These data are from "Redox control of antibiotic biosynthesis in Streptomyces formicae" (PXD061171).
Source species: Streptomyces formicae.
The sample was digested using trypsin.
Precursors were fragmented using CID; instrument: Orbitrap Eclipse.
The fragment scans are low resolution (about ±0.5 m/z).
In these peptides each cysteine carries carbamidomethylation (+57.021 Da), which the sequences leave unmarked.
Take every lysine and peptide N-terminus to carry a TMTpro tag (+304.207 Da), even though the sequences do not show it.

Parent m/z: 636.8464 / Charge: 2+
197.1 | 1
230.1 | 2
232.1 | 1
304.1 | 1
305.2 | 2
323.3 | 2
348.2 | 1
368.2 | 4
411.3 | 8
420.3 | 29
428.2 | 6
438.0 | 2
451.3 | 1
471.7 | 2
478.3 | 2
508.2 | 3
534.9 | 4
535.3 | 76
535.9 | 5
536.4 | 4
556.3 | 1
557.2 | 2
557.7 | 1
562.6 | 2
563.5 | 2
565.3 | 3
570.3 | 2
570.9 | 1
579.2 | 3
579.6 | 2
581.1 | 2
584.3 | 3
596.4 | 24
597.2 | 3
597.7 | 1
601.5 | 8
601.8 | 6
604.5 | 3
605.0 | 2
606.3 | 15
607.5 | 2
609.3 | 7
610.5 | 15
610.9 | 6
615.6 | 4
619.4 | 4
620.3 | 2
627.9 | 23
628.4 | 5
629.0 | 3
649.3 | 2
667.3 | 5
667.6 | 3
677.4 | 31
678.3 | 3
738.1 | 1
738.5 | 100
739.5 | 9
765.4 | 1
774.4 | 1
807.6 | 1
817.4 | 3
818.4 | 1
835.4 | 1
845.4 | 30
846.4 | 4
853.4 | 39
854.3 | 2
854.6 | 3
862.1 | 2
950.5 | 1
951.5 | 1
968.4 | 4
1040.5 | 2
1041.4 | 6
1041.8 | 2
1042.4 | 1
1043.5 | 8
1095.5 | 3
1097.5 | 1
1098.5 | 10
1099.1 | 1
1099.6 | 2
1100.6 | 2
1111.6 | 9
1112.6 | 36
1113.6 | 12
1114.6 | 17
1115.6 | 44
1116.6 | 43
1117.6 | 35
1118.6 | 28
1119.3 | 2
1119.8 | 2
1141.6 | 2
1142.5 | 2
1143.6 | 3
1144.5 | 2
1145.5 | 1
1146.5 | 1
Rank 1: DDAAPAPVGR (99%)
Modifications: only the fixed ones | Backbone bonds with an ion: 7 of 9 | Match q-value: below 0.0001 | From protein: Salicylate hydroxylase (KY5_6593c, A0A291QIS9) | Residues: 82-91 | Neutral mass: 1271.678 Da
Identified fragments:
y4 428.2
y6 596.4
y7 667.3
y8 738.5
y9 853.4
b1 420.3
b2 535.3
b3 606.3
b4 677.4
b6 845.4
b8 1041.4
b9 1098.5
y4-NH3 411.3
a6 817.4
prec-H2O^2+ 627.9
b4 13C 678.3
y8 13C 739.5
b6 13C 846.4
y9 13C 854.3